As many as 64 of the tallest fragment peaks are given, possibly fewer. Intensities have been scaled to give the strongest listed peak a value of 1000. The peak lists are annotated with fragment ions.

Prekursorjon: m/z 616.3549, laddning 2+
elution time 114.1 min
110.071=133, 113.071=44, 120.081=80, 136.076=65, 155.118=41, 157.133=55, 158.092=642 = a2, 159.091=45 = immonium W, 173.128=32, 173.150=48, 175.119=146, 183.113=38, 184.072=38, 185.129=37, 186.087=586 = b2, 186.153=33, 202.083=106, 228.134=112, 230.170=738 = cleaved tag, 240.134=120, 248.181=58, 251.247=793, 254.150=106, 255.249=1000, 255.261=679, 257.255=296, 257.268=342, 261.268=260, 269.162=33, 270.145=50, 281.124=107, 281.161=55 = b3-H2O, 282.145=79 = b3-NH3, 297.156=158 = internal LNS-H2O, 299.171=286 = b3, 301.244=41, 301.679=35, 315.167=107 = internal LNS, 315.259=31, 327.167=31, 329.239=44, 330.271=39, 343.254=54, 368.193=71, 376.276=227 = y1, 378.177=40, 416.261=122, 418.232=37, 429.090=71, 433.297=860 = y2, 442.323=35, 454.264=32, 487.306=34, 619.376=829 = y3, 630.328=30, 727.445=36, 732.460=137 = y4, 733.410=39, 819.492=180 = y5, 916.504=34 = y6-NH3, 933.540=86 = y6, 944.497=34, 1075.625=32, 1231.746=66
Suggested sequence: NALNSLWGK(+229.16) - 0.99
Precursor error: +2.3 ppm | Precursor neutral mass: 1230.695 Da

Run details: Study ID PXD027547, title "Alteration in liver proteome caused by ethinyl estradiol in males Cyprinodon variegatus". The sample comes from Cyprinodon variegatus. Recorded for this sample: run type: fraction series; material: liver; sex: male; TMT mix: 5 ethinyl estradiol 100 ng/L pools and 5 solvent control (DMSO) pools; time: 7 days exposure. Protein cleavage by trypsin. Instrument for these spectra: LTQ Orbitrap Elite.